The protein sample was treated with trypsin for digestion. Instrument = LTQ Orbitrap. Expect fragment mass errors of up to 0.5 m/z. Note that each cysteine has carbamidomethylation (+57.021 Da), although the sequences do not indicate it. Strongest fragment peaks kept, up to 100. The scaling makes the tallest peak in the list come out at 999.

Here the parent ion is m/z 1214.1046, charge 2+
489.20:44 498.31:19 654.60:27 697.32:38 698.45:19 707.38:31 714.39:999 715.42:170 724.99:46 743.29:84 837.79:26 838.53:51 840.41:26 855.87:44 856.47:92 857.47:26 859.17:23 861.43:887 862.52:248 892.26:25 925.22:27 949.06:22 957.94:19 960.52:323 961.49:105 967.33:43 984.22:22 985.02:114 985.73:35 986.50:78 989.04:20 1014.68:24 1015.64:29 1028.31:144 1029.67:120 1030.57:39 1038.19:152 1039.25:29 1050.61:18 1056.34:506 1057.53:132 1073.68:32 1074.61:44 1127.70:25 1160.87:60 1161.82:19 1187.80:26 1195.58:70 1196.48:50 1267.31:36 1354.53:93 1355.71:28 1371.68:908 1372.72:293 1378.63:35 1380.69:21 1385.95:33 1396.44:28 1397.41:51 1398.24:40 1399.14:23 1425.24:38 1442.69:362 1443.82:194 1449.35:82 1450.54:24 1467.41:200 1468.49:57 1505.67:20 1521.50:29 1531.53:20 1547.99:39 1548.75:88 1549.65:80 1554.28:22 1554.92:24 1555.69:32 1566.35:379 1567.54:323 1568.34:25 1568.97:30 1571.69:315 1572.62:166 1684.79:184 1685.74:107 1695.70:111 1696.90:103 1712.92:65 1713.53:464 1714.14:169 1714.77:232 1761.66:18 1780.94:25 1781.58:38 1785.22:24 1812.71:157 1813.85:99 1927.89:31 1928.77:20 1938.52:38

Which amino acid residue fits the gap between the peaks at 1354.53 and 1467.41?
Gap of 112.88 observed, consistent with residue mass 113.08 for leucine or isoleucine (L/I).

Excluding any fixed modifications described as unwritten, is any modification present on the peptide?
No modification to report.

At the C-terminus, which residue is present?
Arginine, R.

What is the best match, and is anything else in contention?
GIEVTDGAIEAPNSIVFPQAENR
Chance of being right: 99%
Also possible: none in contention

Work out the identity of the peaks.
489.20  y(4)
697.32  y(6)-NH3
698.45  y(6)-NH3 13C
714.39  y(6)
715.42  y(6) 13C
743.29  b(8)
838.53  b(9)-H2O
856.47  b(9)
857.47  b(9) 13C
861.43  y(7)
862.52  y(7) 13C
960.52  y(8)
961.49  y(8) 13C
967.33  b(10)-H2O
1056.34  b(11)
1057.53  b(11) 13C
1073.68  y(9)
1354.53  b(14)
1355.71  b(14) 13C
1371.68  y(12)
1372.72  y(12) 13C
1442.69  y(13)
1443.82  y(13) 13C
1467.41  b(15)
1468.49  b(15) 13C
1548.75  b(16)-H2O
1571.69  y(14)
1572.62  y(14) 13C
1684.79  y(15)
1685.74  y(15) 13C
1695.70  b(17)-H2O
1696.90  b(17)-H2O 13C
1713.53  b(17)
1812.71  y(17)
1813.85  y(17) 13C
1927.89  y(18)
1928.77  y(18) 13C